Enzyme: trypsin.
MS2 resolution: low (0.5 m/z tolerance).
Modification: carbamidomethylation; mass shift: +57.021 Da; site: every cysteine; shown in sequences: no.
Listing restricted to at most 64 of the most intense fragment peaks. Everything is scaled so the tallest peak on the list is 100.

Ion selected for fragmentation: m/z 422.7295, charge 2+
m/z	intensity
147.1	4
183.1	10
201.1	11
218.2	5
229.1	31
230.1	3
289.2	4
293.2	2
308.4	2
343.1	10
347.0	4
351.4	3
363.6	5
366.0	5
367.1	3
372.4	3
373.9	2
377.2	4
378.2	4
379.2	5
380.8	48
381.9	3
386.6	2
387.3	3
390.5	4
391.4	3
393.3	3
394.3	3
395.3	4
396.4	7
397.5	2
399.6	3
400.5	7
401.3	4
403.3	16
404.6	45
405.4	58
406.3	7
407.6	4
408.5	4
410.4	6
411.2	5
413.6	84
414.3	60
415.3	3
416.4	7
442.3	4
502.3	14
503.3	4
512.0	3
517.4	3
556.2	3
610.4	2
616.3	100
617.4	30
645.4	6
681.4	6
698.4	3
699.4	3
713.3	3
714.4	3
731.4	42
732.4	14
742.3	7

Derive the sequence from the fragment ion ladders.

Precursor m/z 422.7295 at 2+ works out to 843.444 Da neutral mass.

The y-ion series, read from the C-terminus, with a start of 19.018 (water plus a proton):
y1 147.1: +128.1 = K/Q
y2 218.2: +71.1 = A
y3 289.2: +71.0 = A
y4 403.3: +114.1 = N
y5 502.3: +99.0 = V
y6 616.3: +114.0 = N
y7 731.4: +115.1 = D
Difference between MH+ and the last y ion: 113.1 = L/I

Take a proton (1.007) as the start and read the b series from the N-terminus:
b2 229.1: +228.1 = possibly D + L/I, or E + V, or M + P, or N + N (order not shown)
b3 343.1: +114.0 = N
b4 442.3: +99.2 = V
b5 556.2: +113.9 = N
b7 698.4: +142.2 = maybe A + A
From the last b ion to the whole peptide (MH+, less water): 128.0 = K/Q

Match: IDNVNAAK, calculated mass 843.445 Da. Caveat: nothing in these steps tells L from I or K from Q.

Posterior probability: 99%
Explained peaks: 147.1: y1, 201.1: a2 or y2-NH3, 218.2: y2, 229.1: b2, 289.2: y3, 343.1: b3, 403.3: y4, 413.6: precursor-H2O²⁺, 442.3: b4, 502.3: y5, 503.3: y5 isotope, 556.2: b5, 610.4: b6-NH3, 616.3: y6, 617.4: y6 isotope, 681.4: b7-NH3, 698.4: b7, 713.3: y7-H2O, 714.4: y7-NH3, 731.4: y7, 732.4: y7 isotope